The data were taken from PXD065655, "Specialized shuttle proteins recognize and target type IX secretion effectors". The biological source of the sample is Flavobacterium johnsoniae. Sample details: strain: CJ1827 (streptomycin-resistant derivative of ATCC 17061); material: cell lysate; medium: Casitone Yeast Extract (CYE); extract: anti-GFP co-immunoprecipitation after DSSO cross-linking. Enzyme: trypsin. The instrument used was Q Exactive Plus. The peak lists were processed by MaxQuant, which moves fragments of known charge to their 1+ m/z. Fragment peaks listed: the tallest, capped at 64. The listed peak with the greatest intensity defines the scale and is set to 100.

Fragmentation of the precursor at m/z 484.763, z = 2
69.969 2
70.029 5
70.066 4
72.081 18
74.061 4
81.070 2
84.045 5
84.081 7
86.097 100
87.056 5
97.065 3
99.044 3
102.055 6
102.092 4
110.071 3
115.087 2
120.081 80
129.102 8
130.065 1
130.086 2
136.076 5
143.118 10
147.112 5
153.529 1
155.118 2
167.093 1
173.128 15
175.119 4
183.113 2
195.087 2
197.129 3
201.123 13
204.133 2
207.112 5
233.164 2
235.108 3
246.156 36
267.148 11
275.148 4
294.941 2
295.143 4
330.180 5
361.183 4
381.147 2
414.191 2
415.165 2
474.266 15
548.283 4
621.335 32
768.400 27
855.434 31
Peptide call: LSFFLDAR - near certain
Modified residues: none
Formula: C46H69N11O12
Calculated monoisotopic mass: 967.5127 Da
Bonds covered: 7 of 7
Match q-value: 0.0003
Precursor neutral mass: 967.511 Da
Residues the ladder does not order: none
Peak labels:
- immonium L/I, 86.097
- immonium F, 120.081
- a2, 173.128
- y1, 175.119
- b2-H2O, 183.113
- b2, 201.123
- int. SF-CO, 207.112
- int. SF, 235.108
- y2, 246.156
- int. FF-CO, 267.148
- int. FF, 295.143
- b3-H2O, 330.180
- y3, 361.183
- y4, 474.266
- y5, 621.335
- y6, 768.400
- y7, 855.434